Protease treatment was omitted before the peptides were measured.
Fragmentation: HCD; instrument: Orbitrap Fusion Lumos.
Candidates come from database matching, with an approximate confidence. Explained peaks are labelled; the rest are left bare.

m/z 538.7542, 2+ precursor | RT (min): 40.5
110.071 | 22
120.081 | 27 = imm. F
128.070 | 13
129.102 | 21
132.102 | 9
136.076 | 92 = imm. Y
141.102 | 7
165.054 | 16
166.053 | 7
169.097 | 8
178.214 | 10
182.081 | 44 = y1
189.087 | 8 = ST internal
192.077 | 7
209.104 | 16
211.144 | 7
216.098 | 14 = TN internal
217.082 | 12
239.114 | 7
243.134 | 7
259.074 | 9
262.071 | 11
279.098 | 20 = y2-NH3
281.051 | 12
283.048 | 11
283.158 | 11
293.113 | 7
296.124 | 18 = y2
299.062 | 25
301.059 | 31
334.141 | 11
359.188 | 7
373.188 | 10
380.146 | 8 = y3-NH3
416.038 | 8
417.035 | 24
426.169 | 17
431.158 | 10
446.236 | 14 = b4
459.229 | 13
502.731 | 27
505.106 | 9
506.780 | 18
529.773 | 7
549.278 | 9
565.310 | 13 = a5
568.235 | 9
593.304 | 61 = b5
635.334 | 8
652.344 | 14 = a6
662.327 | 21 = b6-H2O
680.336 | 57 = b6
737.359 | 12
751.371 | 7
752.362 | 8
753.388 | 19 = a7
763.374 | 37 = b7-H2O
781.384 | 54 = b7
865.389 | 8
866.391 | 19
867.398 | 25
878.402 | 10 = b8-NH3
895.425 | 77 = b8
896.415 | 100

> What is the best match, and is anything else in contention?
1. TRSTFSTNY | confident, 99%

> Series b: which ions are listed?
b4, b5, b6, b7 and b8.

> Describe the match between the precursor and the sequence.
Calculated m/z 538.7540 implies an error of +0.4 ppm.

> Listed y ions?
y1 and y2.

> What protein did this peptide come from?
Keratin, type I cytoskeletal 18 (KRT18, P05783), residues 5 to 13.